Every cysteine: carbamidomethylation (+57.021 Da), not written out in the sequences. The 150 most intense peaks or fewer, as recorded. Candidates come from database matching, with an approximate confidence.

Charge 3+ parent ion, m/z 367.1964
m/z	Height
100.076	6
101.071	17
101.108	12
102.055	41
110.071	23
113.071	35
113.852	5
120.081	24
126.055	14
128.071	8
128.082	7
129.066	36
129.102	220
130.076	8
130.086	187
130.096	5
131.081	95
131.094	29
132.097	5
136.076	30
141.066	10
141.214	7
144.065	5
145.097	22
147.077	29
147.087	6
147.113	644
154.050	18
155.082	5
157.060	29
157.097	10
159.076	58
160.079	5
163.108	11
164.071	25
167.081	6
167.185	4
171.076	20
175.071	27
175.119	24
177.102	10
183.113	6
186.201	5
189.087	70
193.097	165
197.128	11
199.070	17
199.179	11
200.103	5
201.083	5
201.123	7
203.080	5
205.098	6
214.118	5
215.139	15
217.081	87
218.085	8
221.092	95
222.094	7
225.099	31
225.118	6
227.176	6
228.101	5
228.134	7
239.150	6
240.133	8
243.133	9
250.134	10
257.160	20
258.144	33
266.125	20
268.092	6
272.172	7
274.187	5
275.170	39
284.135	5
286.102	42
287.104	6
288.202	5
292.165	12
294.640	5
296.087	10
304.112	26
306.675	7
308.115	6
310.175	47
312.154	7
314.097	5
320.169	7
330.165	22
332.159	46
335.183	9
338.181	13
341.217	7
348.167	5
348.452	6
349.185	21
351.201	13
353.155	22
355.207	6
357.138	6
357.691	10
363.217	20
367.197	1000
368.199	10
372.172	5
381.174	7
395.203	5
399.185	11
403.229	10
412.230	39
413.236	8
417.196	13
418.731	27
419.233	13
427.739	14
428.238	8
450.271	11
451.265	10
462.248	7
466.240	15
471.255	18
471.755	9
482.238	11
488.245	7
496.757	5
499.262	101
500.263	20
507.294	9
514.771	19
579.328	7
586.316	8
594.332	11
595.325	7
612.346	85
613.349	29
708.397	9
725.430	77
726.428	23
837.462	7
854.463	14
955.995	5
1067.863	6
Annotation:
147.113: y1
275.170: y2
412.230: y3
499.262: y4
250.134: y4^2
612.346: y5
306.675: y5^2
725.430: y6
363.217: y6^2
427.739: y7^2
471.255: y8^2
514.771: y9^2
159.076: b2
129.102: y1-H2O
130.086: y1-NH3
257.160: y2-H2O
258.144: y2-NH3
395.203: y3-NH3
482.238: y4-NH3
594.332: y5-H2O
595.325: y5-NH3
708.397: y6-NH3
418.731: y7-H2O^2
462.248: y8-H2O^2
141.066: b2-H2O
357.138: b4-H2O
131.081: a2
367.197: parent^3
147.077: internal-SS-CO
157.060: internal-SS-H2O
175.071: internal-SS
183.113: internal-LS-H2O
189.087: internal-SE-CO
199.070: internal-SE-H2O
199.179: internal-LL-CO
201.123: internal-LS
215.139: internal-EL-CO
217.081: internal-SE
225.099: internal-SH
227.176: internal-LL
243.133: internal-EL
266.125: internal-HQ
286.102: internal-SSE-H2O
304.112: internal-SSE
312.154: internal-SEL-H2O
320.169: internal-LSH-H2O
330.165: internal-SEL
338.181: internal-LSH
353.155: internal-SHQ
417.196: internal-SSEL
451.265: internal-LLSH
466.240: internal-LSHQ
101.071: imm(Q)
101.108: imm(K)
102.055: imm(E)
110.071: imm(H)
160.079: b2 13C
218.085: internal-SE 13C
287.104: internal-SSE-H2O 13C
413.236: y3 13C
419.233: y7-H2O^2 13C
428.238: y7^2 13C
471.755: y8^2 13C
500.263: y4 13C
613.349: y5 13C
726.428: y6 13C
Assignment: ASSELLSHQK
How sure: 99%
PTMs: none
Monoisotopic mass: 1098.5669 Da
Error: +0.4 ppm
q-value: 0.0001
From protein: Proteasome subunit alpha type (AXG93_138s1220, A0A176VNJ1)
Position in protein: 52-61
Taxon: Marchantia polymorpha
Neutral mass: 1098.567 Da

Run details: The sample derives from Marchantia polymorpha. Experimental condition: run type: fraction series; material: thallus with rhizoids; pooled conditions: Tak-1, Tak-2, Mpfer-1, Mpmri-1; extract: strong cation exchange fractionation; fraction: SCX fraction 7. Enzyme: trypsin. Run on Q Exactive Plus, fragmented with HCD.